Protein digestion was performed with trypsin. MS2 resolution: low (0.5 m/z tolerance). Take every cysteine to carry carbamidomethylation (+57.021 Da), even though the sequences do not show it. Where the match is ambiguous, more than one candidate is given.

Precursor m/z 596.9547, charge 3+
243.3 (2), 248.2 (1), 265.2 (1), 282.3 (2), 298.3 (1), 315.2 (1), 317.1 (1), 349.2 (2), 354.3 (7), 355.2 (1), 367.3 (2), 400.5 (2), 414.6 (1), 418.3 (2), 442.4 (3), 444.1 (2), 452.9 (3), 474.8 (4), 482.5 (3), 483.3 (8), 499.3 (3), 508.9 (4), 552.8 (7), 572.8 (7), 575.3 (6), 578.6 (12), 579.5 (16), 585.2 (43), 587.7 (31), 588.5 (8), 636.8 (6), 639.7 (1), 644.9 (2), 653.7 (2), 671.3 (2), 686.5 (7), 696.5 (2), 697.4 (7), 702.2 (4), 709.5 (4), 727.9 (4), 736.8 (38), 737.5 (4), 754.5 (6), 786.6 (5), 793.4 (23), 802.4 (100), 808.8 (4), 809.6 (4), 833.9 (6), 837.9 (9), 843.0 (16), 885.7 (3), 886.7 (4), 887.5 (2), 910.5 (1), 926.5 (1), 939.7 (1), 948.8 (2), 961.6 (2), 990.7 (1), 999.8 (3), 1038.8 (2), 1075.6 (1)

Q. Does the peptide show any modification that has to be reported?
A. Reportable modification: yes; a heavy SILAC label on K16.

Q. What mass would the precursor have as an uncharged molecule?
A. The m/z less the proton mass (1.00728), all multiplied by 3, is 1787.842 Da.

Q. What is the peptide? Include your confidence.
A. NAMTVHYSGMTLEAQK[+8.0142] 99%

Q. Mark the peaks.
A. 349.2 -> y6²⁺ | 354.3 -> y3 | 355.2 -> y3 13C | 452.9 -> b8²⁺ | 483.3 -> y4 | 499.3 -> b5-H2O | 578.6 -> y5-H2O | 579.5 -> y5-NH3 | 636.8 -> y11²⁺ | 686.5 -> y12²⁺ | 697.4 -> y6 | 736.8 -> y13²⁺ | 793.4 -> y14-H2O²⁺ | 802.4 -> y14²⁺ | 837.9 -> y15²⁺ | 961.6 -> b9

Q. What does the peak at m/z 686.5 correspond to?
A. The ion y12²⁺ gives the peak at m/z 686.5; it corresponds to the last 12 residues (VHYSGMTLEAQK), charge 2+.

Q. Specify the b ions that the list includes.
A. b8 and b9.

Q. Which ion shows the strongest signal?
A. m/z 802.4 is due to y14²⁺, that is, the last 14 residues (MTVHYSGMTLEAQK), charge 2+.